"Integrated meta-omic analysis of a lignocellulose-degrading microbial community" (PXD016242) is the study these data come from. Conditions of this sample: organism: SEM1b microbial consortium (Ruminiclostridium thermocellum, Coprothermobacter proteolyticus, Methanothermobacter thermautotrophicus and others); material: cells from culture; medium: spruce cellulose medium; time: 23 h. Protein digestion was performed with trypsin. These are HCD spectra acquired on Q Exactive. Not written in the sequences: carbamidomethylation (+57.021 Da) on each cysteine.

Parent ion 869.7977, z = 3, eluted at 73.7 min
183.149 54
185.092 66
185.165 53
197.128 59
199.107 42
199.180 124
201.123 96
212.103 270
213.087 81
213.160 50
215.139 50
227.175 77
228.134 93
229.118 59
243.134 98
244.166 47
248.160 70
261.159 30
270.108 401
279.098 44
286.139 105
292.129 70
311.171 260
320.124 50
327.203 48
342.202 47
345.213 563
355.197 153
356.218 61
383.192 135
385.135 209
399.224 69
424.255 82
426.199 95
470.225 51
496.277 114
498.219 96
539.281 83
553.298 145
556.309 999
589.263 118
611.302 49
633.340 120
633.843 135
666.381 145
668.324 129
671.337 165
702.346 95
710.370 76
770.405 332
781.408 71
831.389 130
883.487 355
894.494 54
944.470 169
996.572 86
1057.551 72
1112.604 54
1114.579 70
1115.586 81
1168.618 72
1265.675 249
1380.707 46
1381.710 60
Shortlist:
1. YDPNVLEIIGIDPGDIIVDPNPTK, fairly high, 90%
Elemental formula: C118H187N27O39
Calculated monoisotopic mass: 2606.3479 Da
Protein match: Cellulosomal-scaffolding protein A (cipA, Q06851)
Location: 222-245
Observed mass: 2606.371 Da
Matched peaks:
185.09  int DP-CO
185.17  int VL-CO
199.11  int PT
199.18  int II-CO
201.12  int ID-CO
212.10  int PN
213.09  int DP
213.16  int VL
215.14  int LE-CO
227.18  int II
229.12  int ID
243.13  int LE
248.16  y2
270.11  int DPG
279.10  b2
286.14  int GID
311.17  int PNV
327.20  y3-H2O
342.20  int VLE
345.21  y3
356.22  int LEI
383.19  int GIDP
385.14  int DPGD
399.22  int IGID
424.26  int PNVL
426.20  int DPNV
496.28  int PGDII
539.28  y5-NH3
553.30  int PNVLE
556.31  y5
589.26  b5
633.34  y12²⁺
633.84  y12²⁺ isotope
666.38  int PNVLEI
671.34  y6
702.35  b6
770.41  y7
831.39  b7
883.49  y8
944.47  b8
996.57  y9
1057.55  b9
1114.58  b10
1115.59  b10 isotope
1168.62  y11
1265.68  y12
1380.71  y13
1381.71  y13 isotope